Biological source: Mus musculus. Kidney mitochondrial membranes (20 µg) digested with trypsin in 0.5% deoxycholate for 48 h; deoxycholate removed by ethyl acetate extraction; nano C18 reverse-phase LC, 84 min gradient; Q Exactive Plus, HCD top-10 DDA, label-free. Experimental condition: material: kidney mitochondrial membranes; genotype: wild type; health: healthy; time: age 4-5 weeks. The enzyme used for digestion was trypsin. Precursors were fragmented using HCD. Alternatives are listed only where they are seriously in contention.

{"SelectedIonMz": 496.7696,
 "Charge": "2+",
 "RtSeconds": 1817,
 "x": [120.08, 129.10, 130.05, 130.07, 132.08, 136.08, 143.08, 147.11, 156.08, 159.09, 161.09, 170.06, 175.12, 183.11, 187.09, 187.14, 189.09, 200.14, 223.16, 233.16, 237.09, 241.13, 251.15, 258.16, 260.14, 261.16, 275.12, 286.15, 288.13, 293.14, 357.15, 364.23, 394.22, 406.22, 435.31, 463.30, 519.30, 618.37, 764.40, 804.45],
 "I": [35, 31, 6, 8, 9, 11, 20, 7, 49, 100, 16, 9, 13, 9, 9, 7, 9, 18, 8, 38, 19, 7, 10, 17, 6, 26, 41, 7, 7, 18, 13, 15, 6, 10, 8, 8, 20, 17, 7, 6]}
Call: STWVILHH
ID confidence: very high, 99%
Precursor error: +0.7 ppm; Matched intensity: 47%; Cleavages seen: 6 of 7; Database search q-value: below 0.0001; Protein's organism: Mus musculus; Cleavage: one end was not made by the enzyme; Order not fixed by the main ion series: S1-T2
Peak identities:
| m/z | ion |
|---|---|
| 156.08 | y1 |
| 159.09 | imm(W) |
| 161.09 | a2 |
| 189.09 | b2 |
| 275.12 | y2-H2O |
| 293.14 | y2 |
| 357.15 | b3-H2O |
| 364.23 | internal ILH |
| 406.22 | y3 |
| 463.30 | internal VILH |
| 519.30 | y4 |
| 618.37 | y5 |
| 804.45 | y6 |